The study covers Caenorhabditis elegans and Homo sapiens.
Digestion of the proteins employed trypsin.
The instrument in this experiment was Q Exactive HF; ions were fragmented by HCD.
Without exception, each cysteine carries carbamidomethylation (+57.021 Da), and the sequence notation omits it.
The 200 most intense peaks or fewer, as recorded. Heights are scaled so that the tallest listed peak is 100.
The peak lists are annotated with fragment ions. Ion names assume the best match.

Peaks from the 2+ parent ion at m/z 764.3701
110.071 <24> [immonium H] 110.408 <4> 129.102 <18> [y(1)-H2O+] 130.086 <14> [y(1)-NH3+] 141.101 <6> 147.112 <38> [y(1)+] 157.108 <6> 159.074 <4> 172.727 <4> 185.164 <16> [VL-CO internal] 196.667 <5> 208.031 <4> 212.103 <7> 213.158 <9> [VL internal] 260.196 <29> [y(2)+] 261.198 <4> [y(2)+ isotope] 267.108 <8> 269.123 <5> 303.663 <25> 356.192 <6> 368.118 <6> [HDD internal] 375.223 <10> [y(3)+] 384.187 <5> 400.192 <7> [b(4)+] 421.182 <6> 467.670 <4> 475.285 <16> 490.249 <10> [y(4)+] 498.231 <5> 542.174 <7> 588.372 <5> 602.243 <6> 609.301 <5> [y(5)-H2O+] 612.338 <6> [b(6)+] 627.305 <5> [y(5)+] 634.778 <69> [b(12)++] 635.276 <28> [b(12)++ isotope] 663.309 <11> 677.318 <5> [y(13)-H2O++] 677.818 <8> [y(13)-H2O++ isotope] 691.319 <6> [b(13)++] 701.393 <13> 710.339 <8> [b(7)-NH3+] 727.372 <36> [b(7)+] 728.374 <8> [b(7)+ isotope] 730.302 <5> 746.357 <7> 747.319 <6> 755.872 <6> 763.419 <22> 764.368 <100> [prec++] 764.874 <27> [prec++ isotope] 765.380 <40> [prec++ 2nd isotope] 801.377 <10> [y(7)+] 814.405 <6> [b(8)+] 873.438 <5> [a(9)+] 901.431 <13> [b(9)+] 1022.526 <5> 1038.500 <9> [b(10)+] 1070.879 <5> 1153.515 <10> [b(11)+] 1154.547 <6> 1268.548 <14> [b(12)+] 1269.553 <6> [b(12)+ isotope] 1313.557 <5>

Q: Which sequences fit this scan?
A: RGGEVLDSSHDDIK
Probability correct: 0.99
Alternatives: none

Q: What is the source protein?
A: ATP-dependent clpX-like chaperone, mitochondrial (CLPX, O76031, Homo sapiens), residues 270 to 283.

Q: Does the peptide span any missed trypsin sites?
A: 1 found, after R1.

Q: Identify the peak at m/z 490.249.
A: The m/z 490.249 peak is y(4)+, meaning the last 4 residues (DDIK), charge 1+.